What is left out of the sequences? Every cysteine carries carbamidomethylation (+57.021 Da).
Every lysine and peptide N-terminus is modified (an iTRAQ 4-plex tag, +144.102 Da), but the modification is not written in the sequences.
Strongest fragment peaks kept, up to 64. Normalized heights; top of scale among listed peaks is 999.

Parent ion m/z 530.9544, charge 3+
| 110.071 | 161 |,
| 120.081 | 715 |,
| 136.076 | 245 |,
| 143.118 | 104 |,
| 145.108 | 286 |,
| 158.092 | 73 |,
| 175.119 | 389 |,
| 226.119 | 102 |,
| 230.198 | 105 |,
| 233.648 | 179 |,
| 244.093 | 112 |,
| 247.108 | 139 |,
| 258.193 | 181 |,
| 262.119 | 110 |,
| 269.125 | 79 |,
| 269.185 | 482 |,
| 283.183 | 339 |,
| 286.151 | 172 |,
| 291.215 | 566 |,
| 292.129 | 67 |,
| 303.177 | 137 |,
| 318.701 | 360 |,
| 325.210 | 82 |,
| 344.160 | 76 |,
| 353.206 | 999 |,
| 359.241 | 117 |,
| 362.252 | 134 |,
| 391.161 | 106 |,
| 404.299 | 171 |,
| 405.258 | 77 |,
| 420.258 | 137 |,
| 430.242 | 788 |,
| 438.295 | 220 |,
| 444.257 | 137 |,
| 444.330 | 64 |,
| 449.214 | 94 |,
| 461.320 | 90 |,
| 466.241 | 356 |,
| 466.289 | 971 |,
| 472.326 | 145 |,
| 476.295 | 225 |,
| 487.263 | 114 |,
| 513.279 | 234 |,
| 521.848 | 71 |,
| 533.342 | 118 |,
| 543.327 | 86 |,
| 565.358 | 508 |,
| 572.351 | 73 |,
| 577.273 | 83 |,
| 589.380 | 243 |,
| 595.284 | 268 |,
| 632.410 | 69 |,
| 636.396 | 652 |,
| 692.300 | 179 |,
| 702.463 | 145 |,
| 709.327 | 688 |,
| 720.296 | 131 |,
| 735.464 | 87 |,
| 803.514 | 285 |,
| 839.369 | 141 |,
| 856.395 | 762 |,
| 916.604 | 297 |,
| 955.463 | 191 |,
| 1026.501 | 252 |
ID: AHLVAVFNEYQR
Conf.: confident, 99%
Calculated mass: 1589.8436 Da | Precursor mass error: -1.4 ppm | Share of listed intensity explained: 63% | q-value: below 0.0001 | Order taken from the database: A1-H2
Peak identities: 110.071 immonium H, 120.081 immonium F, 136.076 immonium Y, 145.108 tag ion, 158.092 y1-NH3, 175.119 y1, 233.648 b3^2, 244.093 int(NE), 262.119 int(FN), 283.183 b4^2, 286.151 y2-NH3, 292.129 int(YQ), 303.177 y2, 318.701 b5^2, 325.210 a2, 353.206 b2, 391.161 int(FNE), 438.295 a3, 449.214 y3-NH3, 466.241 y3, 466.289 b3, 565.358 b4, 577.273 y4-H2O, 595.284 y4, 636.396 b5, 692.300 y5-NH3, 709.327 y5, 735.464 b6, 839.369 y6-NH3, 856.395 y6, 955.463 y7, 1026.501 y8

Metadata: Material from Mus musculus was analysed. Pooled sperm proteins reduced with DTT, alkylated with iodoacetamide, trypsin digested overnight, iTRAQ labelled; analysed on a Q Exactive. The sample: material: sperm; itraq mix: Cmtm4 knockout and wild type. Proteins were proteolysed with trypsin. The instrument used was Q Exactive.